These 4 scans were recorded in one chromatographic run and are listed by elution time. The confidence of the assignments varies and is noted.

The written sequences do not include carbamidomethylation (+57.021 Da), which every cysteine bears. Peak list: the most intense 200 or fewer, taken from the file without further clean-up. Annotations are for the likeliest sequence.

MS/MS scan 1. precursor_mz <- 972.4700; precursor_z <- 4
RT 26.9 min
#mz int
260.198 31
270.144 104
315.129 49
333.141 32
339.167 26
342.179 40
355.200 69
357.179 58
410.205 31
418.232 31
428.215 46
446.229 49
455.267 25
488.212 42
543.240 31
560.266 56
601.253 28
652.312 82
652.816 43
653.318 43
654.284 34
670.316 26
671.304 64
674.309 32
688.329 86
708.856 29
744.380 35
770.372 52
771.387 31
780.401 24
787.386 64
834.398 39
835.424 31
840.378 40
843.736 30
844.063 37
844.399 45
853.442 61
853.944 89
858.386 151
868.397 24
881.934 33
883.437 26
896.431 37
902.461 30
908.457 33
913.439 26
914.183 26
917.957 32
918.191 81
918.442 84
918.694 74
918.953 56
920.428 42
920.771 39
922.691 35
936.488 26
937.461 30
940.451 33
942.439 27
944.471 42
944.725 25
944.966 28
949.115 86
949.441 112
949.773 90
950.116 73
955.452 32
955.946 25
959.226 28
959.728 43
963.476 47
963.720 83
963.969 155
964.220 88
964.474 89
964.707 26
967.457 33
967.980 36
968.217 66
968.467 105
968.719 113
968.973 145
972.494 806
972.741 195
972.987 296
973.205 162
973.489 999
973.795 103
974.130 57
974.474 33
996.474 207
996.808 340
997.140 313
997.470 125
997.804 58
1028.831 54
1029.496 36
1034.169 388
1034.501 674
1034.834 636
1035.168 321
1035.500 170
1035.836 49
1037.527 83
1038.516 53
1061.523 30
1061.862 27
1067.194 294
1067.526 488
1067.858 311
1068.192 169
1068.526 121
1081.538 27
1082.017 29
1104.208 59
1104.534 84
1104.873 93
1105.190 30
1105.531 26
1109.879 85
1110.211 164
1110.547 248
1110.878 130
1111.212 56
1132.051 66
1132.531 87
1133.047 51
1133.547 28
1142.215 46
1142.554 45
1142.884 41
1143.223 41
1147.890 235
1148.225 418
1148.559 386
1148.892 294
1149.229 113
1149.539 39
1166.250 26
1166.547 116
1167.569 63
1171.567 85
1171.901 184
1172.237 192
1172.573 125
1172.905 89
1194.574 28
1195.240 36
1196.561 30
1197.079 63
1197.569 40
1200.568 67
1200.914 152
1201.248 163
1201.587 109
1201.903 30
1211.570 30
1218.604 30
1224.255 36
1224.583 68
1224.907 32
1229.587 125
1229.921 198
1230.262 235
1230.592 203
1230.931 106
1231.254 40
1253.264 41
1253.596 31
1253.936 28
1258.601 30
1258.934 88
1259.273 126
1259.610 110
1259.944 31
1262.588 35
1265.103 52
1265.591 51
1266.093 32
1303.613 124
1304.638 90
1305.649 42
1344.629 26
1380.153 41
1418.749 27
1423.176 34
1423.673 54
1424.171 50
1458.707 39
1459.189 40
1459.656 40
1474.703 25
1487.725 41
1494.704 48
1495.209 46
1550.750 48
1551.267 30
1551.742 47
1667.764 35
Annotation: 260.198 (y2), 270.144 (b3-H2O), 333.141 (int. SSSA), 342.179 (int. NQV), 357.179 (b4-H2O), 418.232 (a5), 428.215 (b5-H2O), 446.229 (b5), 543.240 (b6-NH3), 560.266 (b6), 652.312 (y11²⁺), 652.816 (y11²⁺ 13C), 653.318 (y11²⁺ 13C2), 670.316 (b7-H2O), 671.304 (b7-NH3), 688.329 (b7), 708.856 (y12²⁺), 744.380 (y13²⁺), 770.372 (b8-NH3), 771.387 (y14-NH3²⁺), 787.386 (b8), 835.424 (y7), 843.736 (y23³⁺), 844.063 (y23³⁺ 13C), 844.399 (y23³⁺ 13C2), 936.488 (y8), 949.115 (y26³⁺), 949.441 (y26³⁺ 13C), 949.773 (y26³⁺ 13C2), 967.980 (p-H2O⁴⁺), 968.217 (p-NH3⁴⁺), 968.467 (p-NH3⁴⁺ 13C), 968.719 (p-NH3⁴⁺ 13C2), 968.973 (p-NH3⁴⁺ 13C3), 996.474 (y28³⁺), 996.808 (y28³⁺ 13C), 997.140 (y28³⁺ 13C2), 997.470 (y28³⁺ 13C3), 1029.496 (y19-NH3²⁺), 1034.169 (y29³⁺), 1034.501 (y29³⁺ 13C), 1034.834 (y29³⁺ 13C2), 1035.168 (y29³⁺ 13C3), 1037.527 (y9), 1067.194 (y30³⁺), 1067.526 (y30³⁺ 13C), 1067.858 (y30³⁺ 13C2), 1068.192 (y30³⁺ 13C3), 1081.538 (y20²⁺), 1109.879 (y31³⁺), 1110.211 (y31³⁺ 13C), 1110.547 (y31³⁺ 13C2), 1110.878 (y31³⁺ 13C3), 1132.051 (y21²⁺), 1147.890 (y32³⁺), 1148.225 (y32³⁺ 13C), 1148.559 (y32³⁺ 13C2), 1148.892 (y32³⁺ 13C3), 1149.539 (y10-NH3), 1166.547 (y10), 1171.567 (y33³⁺), 1171.901 (y33³⁺ 13C), 1172.237 (y33³⁺ 13C2), 1172.573 (y33³⁺ 13C3), 1196.561 (y22²⁺), 1200.568 (b24²⁺), 1229.587 (y35³⁺), 1229.921 (y35³⁺ 13C), 1230.262 (y35³⁺ 13C2), 1230.592 (y35³⁺ 13C3), 1258.601 (y36³⁺), 1258.934 (y36³⁺ 13C), 1259.273 (y36³⁺ 13C2), 1259.610 (y36³⁺ 13C3), 1265.103 (y23²⁺), 1303.613 (y11), 1423.176 (y26²⁺), 1423.673 (y26²⁺ 13C), 1424.171 (y26²⁺ 13C2), 1458.707 (y27²⁺), 1487.725 (y13), 1550.750 (y29²⁺)
Peptide candidates:
1. LSSSANQVLAASTQHETSSTEQAAAIHETTATME(me)ELK	40%
2. LSSSANQVLAASTQHETSSTEQAAAIHETTATMEE(me)LK	40%
These differ only in where the modification sits.
Observed mass: 3885.851 Da

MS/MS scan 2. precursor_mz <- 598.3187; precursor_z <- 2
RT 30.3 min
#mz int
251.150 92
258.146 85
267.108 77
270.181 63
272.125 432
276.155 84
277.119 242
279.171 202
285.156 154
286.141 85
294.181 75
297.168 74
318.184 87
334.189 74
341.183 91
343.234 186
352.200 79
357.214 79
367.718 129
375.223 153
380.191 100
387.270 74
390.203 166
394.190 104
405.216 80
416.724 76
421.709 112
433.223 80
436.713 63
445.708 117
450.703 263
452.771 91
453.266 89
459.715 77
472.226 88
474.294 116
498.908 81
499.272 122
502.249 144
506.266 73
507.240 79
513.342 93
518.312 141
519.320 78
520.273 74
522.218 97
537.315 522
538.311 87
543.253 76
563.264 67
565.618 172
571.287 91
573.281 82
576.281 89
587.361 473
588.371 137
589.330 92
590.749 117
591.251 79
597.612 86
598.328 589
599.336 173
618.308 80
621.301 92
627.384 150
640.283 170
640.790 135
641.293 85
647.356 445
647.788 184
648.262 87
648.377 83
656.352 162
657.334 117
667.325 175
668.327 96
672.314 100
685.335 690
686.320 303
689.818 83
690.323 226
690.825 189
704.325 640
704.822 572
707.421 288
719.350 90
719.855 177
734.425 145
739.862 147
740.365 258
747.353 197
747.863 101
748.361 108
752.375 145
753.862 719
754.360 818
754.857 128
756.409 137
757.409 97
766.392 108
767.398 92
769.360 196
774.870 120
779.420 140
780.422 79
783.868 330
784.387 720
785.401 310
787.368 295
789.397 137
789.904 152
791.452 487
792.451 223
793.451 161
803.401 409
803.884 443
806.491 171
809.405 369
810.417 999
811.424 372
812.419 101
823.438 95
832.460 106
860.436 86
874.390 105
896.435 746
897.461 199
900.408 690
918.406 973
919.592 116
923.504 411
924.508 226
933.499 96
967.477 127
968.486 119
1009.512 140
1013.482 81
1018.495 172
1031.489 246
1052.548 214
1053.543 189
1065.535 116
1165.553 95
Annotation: 272.125 (b3), 387.270 (y3), 518.312 (y4), 647.356 (y5), 810.417 (y6), 811.424 (y6 13C), 923.504 (y7), 924.508 (y7 13C), 1052.548 (y8), 1053.543 (y8 13C)
Peptide candidates:
1. AAELYEMLVR with an M+1 precursor	75%
Observed mass: 1194.623 Da (M+1 peak)

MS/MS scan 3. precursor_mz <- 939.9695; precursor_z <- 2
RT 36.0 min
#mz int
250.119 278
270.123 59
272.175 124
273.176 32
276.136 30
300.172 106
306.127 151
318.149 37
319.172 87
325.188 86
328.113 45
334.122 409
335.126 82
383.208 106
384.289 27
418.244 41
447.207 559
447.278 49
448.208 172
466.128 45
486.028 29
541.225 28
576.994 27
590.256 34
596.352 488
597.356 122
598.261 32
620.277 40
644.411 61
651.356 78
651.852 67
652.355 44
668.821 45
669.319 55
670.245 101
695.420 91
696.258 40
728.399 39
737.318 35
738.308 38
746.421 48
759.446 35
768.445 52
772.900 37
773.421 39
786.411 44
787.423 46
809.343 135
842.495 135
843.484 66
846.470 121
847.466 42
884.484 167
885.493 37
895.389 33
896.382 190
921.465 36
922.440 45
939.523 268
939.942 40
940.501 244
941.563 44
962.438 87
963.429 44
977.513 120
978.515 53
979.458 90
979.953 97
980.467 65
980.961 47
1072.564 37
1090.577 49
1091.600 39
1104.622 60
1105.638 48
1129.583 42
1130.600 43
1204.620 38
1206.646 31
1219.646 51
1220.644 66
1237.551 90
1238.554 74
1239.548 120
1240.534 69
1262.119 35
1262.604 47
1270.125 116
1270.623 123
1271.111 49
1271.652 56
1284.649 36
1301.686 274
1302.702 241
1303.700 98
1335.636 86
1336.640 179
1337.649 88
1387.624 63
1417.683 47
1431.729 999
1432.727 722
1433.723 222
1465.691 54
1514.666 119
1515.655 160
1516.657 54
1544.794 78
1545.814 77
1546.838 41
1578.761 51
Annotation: 270.123 (b2-CH4SO), 272.175 (y2), 273.176 (y2 13C), 306.127 (a2), 325.188 (int. VPQ), 328.113 (int. PDD), 334.122 (b2), 335.126 (b2 13C), 383.208 (b3-CH4SO), 447.207 (b3), 448.208 (b3 13C), 596.352 (y5), 597.356 (y5 13C), 695.420 (y6), 737.318 (int. PDDYVF), 772.900 (y13²⁺), 842.495 (y7), 1104.622 (y9), 1219.646 (y10), 1220.644 (y10 13C), 1431.729 (y12), 1432.727 (y12 13C), 1433.723 (y12 13C2), 1544.794 (y13)
Peptide candidates:
1. M(ox)WLPDDYVFVPQVPR with an M+1 precursor	80%
2. MW(ox)LPDDYVFVPQVPR with an M+1 precursor	20%
These differ only in where the modification sits.
Organism: Myxococcus xanthus
Observed mass: 1877.924 Da (M+1 peak)

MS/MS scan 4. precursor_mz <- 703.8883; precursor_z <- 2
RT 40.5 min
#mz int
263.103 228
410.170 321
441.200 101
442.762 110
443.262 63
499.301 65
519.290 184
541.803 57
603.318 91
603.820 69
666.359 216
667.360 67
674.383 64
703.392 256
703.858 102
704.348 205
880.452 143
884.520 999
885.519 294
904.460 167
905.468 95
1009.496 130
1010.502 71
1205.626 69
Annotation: 263.103 (b2), 410.170 (b3), 442.762 (y8²⁺), 443.262 (y8²⁺ 13C), 499.301 (y9²⁺), 674.383 (y6), 884.520 (y8), 885.519 (y8 13C)
Peptide candidates:
1. FDFLPLSLGEIR	85%
Bonds covered: 4 of 11
Organism: Myxococcus xanthus
Observed mass: 1405.762 Da

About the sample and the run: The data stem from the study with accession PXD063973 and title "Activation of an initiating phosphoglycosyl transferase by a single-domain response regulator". The specimen is from Myxococcus xanthus DK 1622. Proteins were subjected to digestion with trypsin. The instrument in this experiment was Orbitrap Exploris 480; ions were fragmented by HCD.